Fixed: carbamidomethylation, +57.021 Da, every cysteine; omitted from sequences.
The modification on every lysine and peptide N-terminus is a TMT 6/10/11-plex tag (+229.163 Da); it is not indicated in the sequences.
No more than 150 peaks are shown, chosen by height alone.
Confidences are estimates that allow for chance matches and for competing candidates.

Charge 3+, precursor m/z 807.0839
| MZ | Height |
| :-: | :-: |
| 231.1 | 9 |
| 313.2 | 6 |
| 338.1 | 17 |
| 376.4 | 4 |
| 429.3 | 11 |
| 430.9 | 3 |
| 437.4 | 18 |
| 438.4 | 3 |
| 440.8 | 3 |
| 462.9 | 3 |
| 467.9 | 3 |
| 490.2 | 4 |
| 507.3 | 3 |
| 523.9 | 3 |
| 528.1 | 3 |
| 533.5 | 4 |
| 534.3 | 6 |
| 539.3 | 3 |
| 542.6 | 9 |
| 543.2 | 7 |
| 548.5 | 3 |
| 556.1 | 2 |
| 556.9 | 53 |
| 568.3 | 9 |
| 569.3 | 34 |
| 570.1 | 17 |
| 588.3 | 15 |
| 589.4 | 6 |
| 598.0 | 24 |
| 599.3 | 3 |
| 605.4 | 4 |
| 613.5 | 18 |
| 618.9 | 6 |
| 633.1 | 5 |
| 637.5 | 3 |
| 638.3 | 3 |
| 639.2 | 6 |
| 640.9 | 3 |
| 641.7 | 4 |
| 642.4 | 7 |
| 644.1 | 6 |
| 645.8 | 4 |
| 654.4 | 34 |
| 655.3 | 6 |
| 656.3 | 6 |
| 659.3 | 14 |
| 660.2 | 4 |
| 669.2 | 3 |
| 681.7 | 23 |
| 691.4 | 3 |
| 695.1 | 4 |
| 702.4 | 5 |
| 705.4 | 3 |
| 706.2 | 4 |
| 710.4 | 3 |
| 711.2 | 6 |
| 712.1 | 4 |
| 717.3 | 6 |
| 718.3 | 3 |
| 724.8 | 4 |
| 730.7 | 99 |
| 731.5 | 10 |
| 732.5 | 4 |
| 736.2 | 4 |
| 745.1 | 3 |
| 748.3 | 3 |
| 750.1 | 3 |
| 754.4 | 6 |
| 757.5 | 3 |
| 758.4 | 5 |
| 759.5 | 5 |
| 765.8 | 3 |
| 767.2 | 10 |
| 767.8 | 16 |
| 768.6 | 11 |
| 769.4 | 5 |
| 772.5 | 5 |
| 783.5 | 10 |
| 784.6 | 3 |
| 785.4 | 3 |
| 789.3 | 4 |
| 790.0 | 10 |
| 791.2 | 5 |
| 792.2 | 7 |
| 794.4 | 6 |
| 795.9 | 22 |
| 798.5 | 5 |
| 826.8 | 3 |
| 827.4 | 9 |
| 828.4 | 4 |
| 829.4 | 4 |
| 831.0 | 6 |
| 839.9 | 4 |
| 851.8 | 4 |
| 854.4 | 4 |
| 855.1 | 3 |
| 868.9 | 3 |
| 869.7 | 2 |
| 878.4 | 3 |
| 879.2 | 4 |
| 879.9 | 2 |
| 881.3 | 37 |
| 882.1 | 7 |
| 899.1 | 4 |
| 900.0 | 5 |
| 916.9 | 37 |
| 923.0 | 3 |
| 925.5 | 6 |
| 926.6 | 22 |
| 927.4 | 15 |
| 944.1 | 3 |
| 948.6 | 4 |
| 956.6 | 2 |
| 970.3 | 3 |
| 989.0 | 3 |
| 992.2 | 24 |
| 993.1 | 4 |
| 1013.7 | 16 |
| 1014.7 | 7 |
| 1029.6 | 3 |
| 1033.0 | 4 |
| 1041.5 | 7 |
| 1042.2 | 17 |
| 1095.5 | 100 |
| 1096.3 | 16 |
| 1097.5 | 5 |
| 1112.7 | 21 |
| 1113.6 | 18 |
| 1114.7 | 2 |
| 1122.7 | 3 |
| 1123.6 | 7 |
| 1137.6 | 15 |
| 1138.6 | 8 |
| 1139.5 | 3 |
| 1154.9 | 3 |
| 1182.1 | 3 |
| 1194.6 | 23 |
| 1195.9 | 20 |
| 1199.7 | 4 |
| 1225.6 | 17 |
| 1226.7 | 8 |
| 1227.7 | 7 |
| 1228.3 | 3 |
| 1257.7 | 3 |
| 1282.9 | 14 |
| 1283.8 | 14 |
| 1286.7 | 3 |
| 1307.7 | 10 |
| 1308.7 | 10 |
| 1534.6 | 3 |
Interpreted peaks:
338.1 → y2
437.4 → y3
438.4 → y3 isotope
556.9 → b7^2
568.3 → y4
569.3 → y10^2
598.0 → y11^2
613.5 → b8^2
637.5 → b3
654.4 → y12^2
681.7 → b10-18^2
783.5 → b12^2
827.4 → b13^2
854.4 → y7
925.5 → y8
926.6 → b15^2
992.2 → b16^2
1013.7 → b6
1014.7 → b6 isotope
1095.5 → b7-17
1096.3 → b7-17 isotope
1112.7 → b7
1113.6 → b7 isotope
1137.6 → y10
1138.6 → y10 isotope
1194.6 → y11
1225.6 → b8
1226.7 → b8 isotope
1282.9 → b9
1307.7 → y12
1308.7 → y12 isotope
Candidate: LFFFDNVLGPDASQAMVYR
Reliability: 99%
Molecular formula: C110[13C]4H168N25[15N]O30S
Calculated mass: 2418.2245 Da
Bonds covered: 11 of 18
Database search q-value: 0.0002
Protein: Kinesin heavy chain (PAPYR_5953, A0ABQ8UG90)
Organism: Paratrimastix pyriformis
Measured neutral mass: 2418.230 Da

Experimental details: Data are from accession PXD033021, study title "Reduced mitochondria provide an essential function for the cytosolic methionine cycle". The origin of the sample is Paratrimastix pyriformis. For digestion, trypsin was used. MS/MS on Orbitrap Fusion, fragmentation by CID. Fragment m/z values are accurate only to about 0.5.